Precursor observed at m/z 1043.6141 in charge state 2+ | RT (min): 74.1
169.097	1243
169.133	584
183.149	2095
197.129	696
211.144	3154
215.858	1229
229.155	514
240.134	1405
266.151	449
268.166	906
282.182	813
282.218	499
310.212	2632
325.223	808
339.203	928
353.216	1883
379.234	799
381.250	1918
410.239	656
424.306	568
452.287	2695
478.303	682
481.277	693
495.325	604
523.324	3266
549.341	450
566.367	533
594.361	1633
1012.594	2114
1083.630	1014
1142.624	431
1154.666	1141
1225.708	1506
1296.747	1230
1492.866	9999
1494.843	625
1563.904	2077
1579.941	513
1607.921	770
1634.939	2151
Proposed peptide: AAPLVAAPVAAAAPVFAARAAPI (prob. 0.98)
Modifications: none
Calculated mass: 2085.2099 Da
Precursor mass error: +1.8 ppm
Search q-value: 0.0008
Protein match: Larval cuticle protein A2B (HERILL_LOCUS6310, A0A7R8YT67)
Location: 88-110
Taxon: Hermetia illucens
Measured neutral mass: 2085.214 Da
Order not shown by the fragments: A1-P3, P8-V9, P14-A21, P22-I23
Interpreted peaks:
y16 1492.866
b6 523.324
y2-H2O 211.144
b5 452.287
internal PLV 310.212
y18 1634.939
y10 1012.594
y17 1563.904
internal APLV 381.250
b4 353.216
b7 594.361
y13 1225.708
b3 240.134
internal AP 169.097
y14 1296.747
y12 1154.666
y11 1083.630
internal VAAP 339.203
internal APV 268.166
y3-H2O 282.182
a4 325.223
internal PV 197.129
internal PVAAAA 481.277
internal PVAAA 410.239
internal PV-CO 169.133
a7 566.367
y2 229.155
internal PLVAAP 549.341

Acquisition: Sample: Hermetia illucens. The study looks for antimicrobial peptides that black soldier fly larvae make when challenged with the sulfate-reducing bacterium Desulfovibrio vulgaris. Fifth-instar larvae injected with D. vulgaris were compared with untreated control larvae by peptidomics, and upregulated peptides were screened as antimicrobial candidates. Recorded for this sample: material: whole larvae; time: fifth-instar larvae, 24 h after challenge; treatment: untreated control; extract: 8 M urea lysate, ultrafiltration filtrate (peptides). The peptides were measured without protease digestion. Spectra from Q Exactive HF-X, fragmentation method HCD.